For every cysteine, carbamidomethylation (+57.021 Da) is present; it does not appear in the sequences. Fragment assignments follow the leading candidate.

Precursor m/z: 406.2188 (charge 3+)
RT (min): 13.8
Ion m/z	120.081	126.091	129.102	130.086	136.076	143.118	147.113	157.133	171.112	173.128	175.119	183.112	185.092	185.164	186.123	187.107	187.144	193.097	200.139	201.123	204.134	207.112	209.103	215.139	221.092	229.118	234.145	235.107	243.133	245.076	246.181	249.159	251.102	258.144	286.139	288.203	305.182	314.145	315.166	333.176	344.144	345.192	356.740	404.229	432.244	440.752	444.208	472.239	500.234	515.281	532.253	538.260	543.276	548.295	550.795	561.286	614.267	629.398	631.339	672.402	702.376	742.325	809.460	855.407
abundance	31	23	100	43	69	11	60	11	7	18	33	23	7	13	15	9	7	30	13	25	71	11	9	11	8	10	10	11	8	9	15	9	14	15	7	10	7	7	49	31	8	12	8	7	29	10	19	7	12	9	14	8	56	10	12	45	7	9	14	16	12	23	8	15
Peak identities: 129.102 [y1-H2O], 130.086 [y1-NH3], 147.113 [y1], 183.112 [b2-NH3], 186.123 [y2-H2O], 187.107 [y2-NH3], 200.139 [b2], 204.134 [y2], 286.139 [internal-VEG], 315.166 [y3-H2O], 333.176 [y3], 344.144 [internal-EDV], 432.244 [y4], 444.208 [b4], 472.239 [internal-KEDV], 515.281 [a5], 543.276 [b5], 561.286 [y5]
Best candidate: AKEDVIEVEGK [very strong, 99%]
Modified residues: none
Molecular formula: C52H89N13O20
Matched intensity: 48%
Cleavages seen: 8 of 10

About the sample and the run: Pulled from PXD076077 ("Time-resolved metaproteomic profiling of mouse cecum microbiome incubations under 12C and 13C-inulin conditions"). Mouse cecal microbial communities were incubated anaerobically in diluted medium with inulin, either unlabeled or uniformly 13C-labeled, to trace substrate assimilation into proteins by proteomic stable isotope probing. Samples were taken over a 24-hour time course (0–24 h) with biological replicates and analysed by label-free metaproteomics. The peptides come from proteins digested with trypsin. Instrument and fragmentation method: Orbitrap Fusion, HCD.